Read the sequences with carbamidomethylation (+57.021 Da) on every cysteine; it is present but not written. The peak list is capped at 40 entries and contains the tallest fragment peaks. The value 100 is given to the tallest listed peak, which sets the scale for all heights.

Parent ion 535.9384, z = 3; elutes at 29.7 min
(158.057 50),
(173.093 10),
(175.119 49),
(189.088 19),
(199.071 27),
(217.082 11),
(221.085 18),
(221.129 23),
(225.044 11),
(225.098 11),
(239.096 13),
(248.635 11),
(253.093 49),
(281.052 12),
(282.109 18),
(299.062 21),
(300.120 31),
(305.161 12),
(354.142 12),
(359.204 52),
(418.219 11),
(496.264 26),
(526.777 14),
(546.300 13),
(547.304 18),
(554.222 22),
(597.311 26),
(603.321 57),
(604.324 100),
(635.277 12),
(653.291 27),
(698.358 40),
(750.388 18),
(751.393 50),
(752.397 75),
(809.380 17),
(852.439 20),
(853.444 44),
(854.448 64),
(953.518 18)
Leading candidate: DHTAEVVGVTTHPSR
Conf.: very strong
Monoisotopic mass: 1604.7907 Da; Precursor error: +1.7 ppm; Intensity explained: 39%; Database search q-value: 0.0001; Neutral mass: 1604.793 Da; Residues the ladder does not order: D1-H2, A4-E5, P13-S14
Annotation:
854.448 → y8
359.204 → y3
175.119 → y1
253.093 → b2
698.358 → y6
653.291 → b6
597.311 → y5
496.264 → y4
554.222 → b5
953.518 → y9
809.380 → b8
635.277 → b6-18
354.142 → b3
225.098 → a2
248.635 → y4^2+

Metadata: The sample was taken from Chlamydomonas reinhardtii. Peptides were generated by digestion with trypsin. The mass spectrometer was Orbitrap Exploris 480.